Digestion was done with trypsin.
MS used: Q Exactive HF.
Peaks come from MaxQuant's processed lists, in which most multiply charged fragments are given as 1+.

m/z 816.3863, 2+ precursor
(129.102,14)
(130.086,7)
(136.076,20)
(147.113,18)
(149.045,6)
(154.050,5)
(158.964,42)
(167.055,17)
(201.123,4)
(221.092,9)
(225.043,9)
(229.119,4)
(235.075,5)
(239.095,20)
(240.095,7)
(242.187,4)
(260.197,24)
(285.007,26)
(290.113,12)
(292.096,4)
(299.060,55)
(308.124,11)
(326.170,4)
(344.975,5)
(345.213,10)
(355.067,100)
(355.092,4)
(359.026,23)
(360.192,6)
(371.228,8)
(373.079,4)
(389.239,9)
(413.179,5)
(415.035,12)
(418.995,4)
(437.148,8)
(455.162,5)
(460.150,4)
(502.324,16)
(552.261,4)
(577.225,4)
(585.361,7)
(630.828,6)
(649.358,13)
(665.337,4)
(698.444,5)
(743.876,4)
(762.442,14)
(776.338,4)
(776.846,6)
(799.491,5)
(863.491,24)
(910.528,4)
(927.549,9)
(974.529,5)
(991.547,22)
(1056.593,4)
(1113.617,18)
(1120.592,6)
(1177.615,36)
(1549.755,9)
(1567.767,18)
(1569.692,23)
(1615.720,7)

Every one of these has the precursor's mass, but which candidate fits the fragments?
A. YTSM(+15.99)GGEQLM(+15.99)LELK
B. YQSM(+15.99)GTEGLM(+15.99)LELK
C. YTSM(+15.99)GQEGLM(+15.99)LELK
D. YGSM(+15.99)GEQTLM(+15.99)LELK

Answer: D

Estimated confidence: 99%
Fragment assignments:
  129.102 y1-H2O
  130.086 y1-NH3
  136.076 immonium Y
  147.113 y1
  221.092 b2
  242.187 y2-H2O
  260.197 y2
  290.113 b3-H2O
  292.096 internal-GSM(+15.99)
  308.124 b3
  371.228 y3-H2O
  389.239 y3
  437.148 b4-H2O
  455.162 b4
  502.324 y4
  577.225 b6-CH4SO
  585.361 y5-CH4SO
  649.358 y5
  698.444 y6-CH4SO
  762.442 y6
  799.491 y7-CH4SO
  863.491 y7
  927.549 y8-CH4SO
  974.529 y8-NH3
  991.547 y8
  1056.593 y9-CH4SO
  1113.617 y10-CH4SO
  1120.592 y9
  1177.615 y10